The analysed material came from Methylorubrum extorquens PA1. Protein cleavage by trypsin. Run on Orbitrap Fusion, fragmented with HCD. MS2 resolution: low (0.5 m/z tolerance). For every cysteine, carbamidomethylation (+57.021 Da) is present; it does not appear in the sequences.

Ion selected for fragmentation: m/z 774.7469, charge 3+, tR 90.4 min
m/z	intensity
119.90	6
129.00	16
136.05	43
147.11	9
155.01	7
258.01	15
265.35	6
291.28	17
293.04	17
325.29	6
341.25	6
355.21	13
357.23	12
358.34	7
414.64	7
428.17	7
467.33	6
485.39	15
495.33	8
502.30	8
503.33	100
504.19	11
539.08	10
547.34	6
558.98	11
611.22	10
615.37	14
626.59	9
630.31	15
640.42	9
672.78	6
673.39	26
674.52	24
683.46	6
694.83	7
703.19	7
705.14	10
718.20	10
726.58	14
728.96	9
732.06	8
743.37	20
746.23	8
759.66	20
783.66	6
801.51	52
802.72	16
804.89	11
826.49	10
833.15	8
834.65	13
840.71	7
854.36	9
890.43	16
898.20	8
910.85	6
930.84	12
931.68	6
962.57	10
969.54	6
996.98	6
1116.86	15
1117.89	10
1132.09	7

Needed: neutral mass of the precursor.
The neutral mass is 2321.219 Da, from (m/z − 1.00728) × 3.

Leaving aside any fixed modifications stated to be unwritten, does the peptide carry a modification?
Nope.

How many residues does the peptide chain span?
Residue count: 22.

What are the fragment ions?
147.11	y1 +K
291.28	y3 +GS
503.33	y5 +PD
673.39	y7 +GI
801.51	y9 +GA
547.34	y11^2 +YE
355.21	b3 +KLI
626.59	b6 +TGI
1116.86	b10
558.98	b10^2
615.37	b11^2 +L
854.36	b16^2
910.85	b17^2 +I
495.33	b5-18
485.39	a5 or y5-18
136.05	immonium Y
504.19	y5 iso1
1117.89	b10 iso1

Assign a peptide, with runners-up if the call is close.
KLITGIEVFDLYEGAGIPDGSK (firm)

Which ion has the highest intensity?
m/z: 503.33 | Ion: y5 | Description: the last 5 residues (PDGSK), charge 1+

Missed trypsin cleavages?
1, on the C-terminal side of K1.